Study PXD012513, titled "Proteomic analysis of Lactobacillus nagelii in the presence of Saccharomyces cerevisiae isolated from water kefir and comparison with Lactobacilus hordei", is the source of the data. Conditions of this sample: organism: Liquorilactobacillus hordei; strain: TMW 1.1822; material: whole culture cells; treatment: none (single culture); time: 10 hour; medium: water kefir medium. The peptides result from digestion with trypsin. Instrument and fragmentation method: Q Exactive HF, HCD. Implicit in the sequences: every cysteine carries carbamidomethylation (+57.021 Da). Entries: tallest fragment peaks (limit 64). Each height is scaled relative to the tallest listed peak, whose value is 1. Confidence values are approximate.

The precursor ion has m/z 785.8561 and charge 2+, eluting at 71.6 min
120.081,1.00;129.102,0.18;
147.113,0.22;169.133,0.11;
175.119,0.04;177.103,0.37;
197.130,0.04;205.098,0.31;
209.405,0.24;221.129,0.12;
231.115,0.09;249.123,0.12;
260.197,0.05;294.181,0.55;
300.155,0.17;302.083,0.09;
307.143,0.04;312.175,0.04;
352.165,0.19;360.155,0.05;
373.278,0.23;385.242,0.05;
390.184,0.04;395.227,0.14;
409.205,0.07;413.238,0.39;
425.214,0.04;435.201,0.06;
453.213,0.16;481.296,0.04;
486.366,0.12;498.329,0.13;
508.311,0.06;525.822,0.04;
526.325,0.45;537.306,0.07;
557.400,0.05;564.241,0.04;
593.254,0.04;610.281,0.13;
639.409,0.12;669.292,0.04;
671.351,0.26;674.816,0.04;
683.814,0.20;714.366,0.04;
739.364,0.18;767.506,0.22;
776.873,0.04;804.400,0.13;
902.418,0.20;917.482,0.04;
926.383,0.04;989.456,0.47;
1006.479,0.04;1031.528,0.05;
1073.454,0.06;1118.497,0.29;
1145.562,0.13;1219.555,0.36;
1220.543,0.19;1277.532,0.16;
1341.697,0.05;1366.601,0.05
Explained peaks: 147.113 = y1, 294.181 = y2, 409.205 = y3, 537.306 = y4, 739.364 = y6, 902.418 = y7, 989.456 = y8, 1118.497 = y9, 1219.555 = y10, 610.281 = y10++, 1366.601 = y11, 683.814 = y11++, 205.098 = b2, 352.165 = b3, 453.213 = b4, 669.292 = b6, 1277.532 = b11, 129.102 = y1-H2O, 674.816 = y11-H2O++, 435.201 = b4-H2O, 564.241 = b5-H2O, 177.103 = a2, 221.129 = int(FT-CO), 249.123 = int(FT), 120.081 = F immonium
Match: GFFTESYSDKDFK
Certainty: 99%
Elemental formula: C73H99N15O24
Monoisotopic mass: 1569.6987 Da
Backbone bonds with an ion: 10 of 12
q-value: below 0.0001
Source protein: dTDP-4-dehydrorhamnose 3,5-epimerase (BSQ49_04015, A0A3S6QT09)
Residues: 27-39
Observed mass: 1569.698 Da
Stretches of unproven order: G1-F2, S8-D9